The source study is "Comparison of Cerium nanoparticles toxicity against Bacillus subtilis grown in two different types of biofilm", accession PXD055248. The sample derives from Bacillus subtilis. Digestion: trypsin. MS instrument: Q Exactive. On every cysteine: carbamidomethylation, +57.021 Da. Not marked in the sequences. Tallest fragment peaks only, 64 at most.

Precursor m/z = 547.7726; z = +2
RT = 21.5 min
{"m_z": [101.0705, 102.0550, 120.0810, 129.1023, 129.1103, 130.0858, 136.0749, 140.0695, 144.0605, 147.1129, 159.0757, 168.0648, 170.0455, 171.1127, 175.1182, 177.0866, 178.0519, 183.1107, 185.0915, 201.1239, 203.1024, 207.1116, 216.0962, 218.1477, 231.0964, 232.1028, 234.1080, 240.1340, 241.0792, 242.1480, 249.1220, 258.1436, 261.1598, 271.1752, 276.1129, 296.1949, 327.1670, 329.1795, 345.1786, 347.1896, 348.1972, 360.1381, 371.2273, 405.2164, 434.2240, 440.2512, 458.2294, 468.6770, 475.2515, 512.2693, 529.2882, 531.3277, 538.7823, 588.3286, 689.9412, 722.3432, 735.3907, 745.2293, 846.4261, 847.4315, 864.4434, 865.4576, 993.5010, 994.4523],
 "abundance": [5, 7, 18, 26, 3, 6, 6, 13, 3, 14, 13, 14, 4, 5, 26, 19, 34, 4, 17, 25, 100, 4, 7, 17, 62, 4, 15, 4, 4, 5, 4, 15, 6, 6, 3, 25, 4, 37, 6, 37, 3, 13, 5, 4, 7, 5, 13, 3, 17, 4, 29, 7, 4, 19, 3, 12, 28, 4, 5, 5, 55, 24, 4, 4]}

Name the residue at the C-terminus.
Lysine, i.e. K.

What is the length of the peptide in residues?
The peptide has 9 residues.

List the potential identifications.
TEEFLQEAK (confidence 0.99)

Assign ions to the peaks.
101.0705 is Imm-Q; 102.0550 is Imm-E; 120.0810 is Imm-F; 129.1023 is y(1)-H2O; 130.0858 is y(1)-NH3; 147.1129 is y(1); 201.1239 is y(2)-NH3; 203.1024 is a(2); 218.1477 is y(2); 231.0964 is b(2); 242.1480 is internal-LQ; 261.1598 is internal-FL; 329.1795 is y(3)-H2O; 347.1896 is y(3); 360.1381 is b(3); 458.2294 is y(4)-NH3; 475.2515 is y(4); 588.3286 is y(5); 735.3907 is y(6); 846.4261 is y(7)-H2O; 847.4315 is y(7)-NH3; 864.4434 is y(7); 993.5010 is y(8)

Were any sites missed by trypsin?
Zero.

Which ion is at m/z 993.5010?
What appears at m/z 993.5010 is y(8), namely the last 8 residues (EEFLQEAK), charge 1+.